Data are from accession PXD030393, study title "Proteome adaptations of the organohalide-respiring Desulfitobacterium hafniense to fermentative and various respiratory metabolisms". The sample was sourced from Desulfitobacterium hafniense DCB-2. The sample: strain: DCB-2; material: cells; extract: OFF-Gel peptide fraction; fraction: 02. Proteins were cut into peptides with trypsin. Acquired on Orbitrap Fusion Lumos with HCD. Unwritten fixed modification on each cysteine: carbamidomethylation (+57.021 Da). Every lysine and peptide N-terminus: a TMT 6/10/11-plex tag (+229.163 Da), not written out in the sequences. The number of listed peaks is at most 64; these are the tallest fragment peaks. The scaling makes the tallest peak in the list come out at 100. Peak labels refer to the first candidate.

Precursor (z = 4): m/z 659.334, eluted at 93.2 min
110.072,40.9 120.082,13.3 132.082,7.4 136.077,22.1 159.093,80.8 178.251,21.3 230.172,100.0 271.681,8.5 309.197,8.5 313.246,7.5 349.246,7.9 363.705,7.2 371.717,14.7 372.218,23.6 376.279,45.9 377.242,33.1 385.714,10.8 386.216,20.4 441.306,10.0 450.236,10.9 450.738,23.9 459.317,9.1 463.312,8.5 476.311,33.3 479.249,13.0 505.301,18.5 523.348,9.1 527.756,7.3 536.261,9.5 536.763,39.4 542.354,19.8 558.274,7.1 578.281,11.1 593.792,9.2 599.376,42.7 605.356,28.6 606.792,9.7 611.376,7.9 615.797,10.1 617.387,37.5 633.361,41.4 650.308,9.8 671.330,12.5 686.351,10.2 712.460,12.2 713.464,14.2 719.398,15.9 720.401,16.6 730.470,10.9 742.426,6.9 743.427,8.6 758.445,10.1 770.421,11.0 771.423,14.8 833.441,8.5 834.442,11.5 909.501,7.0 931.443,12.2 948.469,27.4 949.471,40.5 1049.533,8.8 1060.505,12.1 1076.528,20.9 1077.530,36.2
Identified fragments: y1 at 376.279, y2 at 523.348, b4 at 686.351, b8^2 at 558.274, b9^2 at 593.792, y6-CH4SO at 909.501, immonium H at 110.072, immonium F at 120.082, immonium Y at 136.077, cleaved tag at 230.172
What it could be:
1) HGFDSVENAQAYLTSDM[+15.9949]FK 60%